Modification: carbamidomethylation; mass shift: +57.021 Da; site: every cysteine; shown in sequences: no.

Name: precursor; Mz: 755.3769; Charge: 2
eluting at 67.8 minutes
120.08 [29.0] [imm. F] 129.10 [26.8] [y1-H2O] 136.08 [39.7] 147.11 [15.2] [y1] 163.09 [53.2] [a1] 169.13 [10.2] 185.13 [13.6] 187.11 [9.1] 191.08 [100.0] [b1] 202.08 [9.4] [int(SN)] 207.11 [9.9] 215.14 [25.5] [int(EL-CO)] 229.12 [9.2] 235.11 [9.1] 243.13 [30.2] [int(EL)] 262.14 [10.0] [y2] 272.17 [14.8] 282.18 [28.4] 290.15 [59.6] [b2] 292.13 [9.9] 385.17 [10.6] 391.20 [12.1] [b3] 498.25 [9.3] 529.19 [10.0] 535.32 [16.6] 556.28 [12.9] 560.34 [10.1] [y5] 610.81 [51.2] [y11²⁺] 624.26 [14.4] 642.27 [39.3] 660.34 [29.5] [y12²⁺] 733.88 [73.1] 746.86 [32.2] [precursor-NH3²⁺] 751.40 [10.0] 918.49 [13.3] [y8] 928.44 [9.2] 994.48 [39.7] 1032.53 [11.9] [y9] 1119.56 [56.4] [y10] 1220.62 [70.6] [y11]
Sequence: [Carbamyl]-FVTSNTQELGKDK
Match probability: 90%
Modified residues: carbamylation on the N-terminus; Molecular formula: C64H104N18O24; Calculated monoisotopic mass: 1508.7471 Da; Precursor mass error: -5.2 ppm; Explained intensity: 62%; Source protein: Serrate RNA effector molecule homolog (SRRT, Q9BXP5); Residues the ladder does not order: T6-E8, L9-K11

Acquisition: Sampled organism(s): Homo sapiens. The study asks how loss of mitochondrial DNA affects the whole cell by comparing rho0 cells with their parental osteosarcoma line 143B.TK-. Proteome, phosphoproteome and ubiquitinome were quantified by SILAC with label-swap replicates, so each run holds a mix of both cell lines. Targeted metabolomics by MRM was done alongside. Recorded for this sample: material: cells; strain: 143B.TK- and its rho0 derivative (mixed); method: SILAC labelling, Q Exactive; silac mix: rho0 cells versus parental 143B.TK- cells. The protease used was trypsin. Dissociation method: HCD.